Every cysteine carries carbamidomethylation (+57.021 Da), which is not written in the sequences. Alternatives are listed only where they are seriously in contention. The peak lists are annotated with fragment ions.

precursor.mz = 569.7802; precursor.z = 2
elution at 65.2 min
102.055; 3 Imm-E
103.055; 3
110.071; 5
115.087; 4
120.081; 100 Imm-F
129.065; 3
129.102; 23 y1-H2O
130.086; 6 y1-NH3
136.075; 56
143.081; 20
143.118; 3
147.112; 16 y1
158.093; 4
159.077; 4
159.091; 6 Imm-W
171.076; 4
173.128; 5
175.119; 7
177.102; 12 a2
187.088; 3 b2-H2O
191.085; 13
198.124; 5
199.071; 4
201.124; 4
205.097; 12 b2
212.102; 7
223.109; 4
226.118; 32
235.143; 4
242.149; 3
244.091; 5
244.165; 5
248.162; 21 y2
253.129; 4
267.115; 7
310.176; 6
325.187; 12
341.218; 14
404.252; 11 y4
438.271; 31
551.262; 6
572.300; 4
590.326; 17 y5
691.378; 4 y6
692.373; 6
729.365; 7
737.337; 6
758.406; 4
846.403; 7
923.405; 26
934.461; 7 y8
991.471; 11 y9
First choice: FGNETWGVTK (99%)
Modified residues: none
Theoretical neutral mass: 1137.5455 Da
Mass error: +0.3 ppm
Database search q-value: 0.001
Measured neutral mass: 1137.546 Da
Peptide ends: one end was not made by the enzyme

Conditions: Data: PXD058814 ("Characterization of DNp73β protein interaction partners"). Source organism: Homo sapiens. The study characterises the protein interaction partners of the p73 isoform DNp73beta. Saos-2 osteosarcoma cells were transduced with adenoviral vectors expressing DNp73beta, and co-immunoprecipitates were analysed by LC-MS/MS against control pull-downs, in two separate measurement batches. Sample details: strain: Saos-2; material: cells; genotype: adenoviral overexpression of DNp73beta; extract: co-immunoprecipitate. Digestion protease: trypsin. The peptide ions were fragmented by HCD; the mass spectrometer was Q Exactive HF.